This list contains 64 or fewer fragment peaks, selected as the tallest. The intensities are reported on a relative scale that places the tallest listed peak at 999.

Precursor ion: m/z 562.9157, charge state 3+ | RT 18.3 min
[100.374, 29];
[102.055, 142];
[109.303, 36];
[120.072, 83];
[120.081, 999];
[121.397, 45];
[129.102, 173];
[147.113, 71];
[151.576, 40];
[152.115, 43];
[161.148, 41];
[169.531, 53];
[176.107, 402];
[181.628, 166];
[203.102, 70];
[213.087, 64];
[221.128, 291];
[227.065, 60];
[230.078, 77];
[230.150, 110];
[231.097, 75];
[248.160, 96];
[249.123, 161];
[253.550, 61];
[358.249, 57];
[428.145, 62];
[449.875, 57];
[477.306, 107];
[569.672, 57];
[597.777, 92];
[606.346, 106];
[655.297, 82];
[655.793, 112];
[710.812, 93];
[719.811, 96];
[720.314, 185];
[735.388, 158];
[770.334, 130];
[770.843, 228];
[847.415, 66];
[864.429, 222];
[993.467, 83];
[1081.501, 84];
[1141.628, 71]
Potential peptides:
* FTEDNSEEEETKTK - 99%
Monoisotopic mass: 1685.7268 Da | Error: -0.9 ppm | Matched intensity: 66% | Bond coverage: 11 of 13 | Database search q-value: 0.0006 | Order not shown by the fragments: N5-S6, T11-K12
Peak assignments: y1 at 147.113 | y2 at 248.160 | y4 at 477.306 | y5 at 606.346 | y6 at 735.388 | y7 at 864.429 | y8 at 993.467 | y10^2 at 597.777 | y11^2 at 655.297 | y12^2 at 719.811 | y13^2 at 770.334 | b2 at 249.123 | y1-H2O at 129.102 | y2-H2O at 230.150 | y3-H2O at 358.249 | y12-H2O^2 at 710.812 | a2 at 221.128 | int(TE-CO) at 203.102 | int(TE-H2O) at 213.087 | int(DN) at 230.078 | int(TE) at 231.097 | immonium E at 102.055 | immonium F at 120.081 | y11^2+i at 655.793

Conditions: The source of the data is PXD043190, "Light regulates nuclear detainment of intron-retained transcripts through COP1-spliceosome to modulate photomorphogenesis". Sample species: Arabidopsis thaliana. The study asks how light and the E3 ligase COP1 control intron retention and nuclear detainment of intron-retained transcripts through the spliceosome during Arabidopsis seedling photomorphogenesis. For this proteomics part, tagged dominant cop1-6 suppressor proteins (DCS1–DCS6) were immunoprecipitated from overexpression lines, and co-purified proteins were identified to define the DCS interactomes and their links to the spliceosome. Sample conditions: genotype: DCS1 overexpression (YFP tag); treatment: immunoprecipitation bait DCS1 (YFP tag). The proteins had been digested by trypsin. Precursors were fragmented using HCD; instrument: Orbitrap Fusion.